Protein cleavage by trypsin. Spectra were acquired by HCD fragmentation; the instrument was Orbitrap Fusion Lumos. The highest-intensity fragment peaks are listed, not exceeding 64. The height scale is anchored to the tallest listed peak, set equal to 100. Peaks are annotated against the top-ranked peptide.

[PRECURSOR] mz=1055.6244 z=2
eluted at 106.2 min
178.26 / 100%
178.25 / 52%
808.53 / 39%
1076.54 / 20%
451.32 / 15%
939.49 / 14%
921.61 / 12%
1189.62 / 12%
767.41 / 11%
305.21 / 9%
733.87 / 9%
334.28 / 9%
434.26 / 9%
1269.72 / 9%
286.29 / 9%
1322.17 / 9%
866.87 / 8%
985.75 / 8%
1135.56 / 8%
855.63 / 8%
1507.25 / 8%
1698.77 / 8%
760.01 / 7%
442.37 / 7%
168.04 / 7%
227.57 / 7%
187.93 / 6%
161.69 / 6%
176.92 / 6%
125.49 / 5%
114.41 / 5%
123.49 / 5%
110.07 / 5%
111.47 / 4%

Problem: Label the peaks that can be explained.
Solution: {"110.07": "immonium H", "305.21": "whole tag", "434.26": "b1", "451.32": "y1", "767.41": "b3", "808.53": "y4", "921.61": "y5", "939.49": "b5", "1076.54": "b6", "1189.62": "b7"}

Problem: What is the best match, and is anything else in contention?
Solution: [+304.2071]-EWFTAHIIPFLK[+304.2071], 99%

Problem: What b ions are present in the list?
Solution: b1, b3, b5, b6 and b7.

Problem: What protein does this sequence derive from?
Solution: Palmitoyl-protein thioesterase 1 (Ppt1, O88531), residues 295 to 306.

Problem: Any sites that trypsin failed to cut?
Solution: It has none.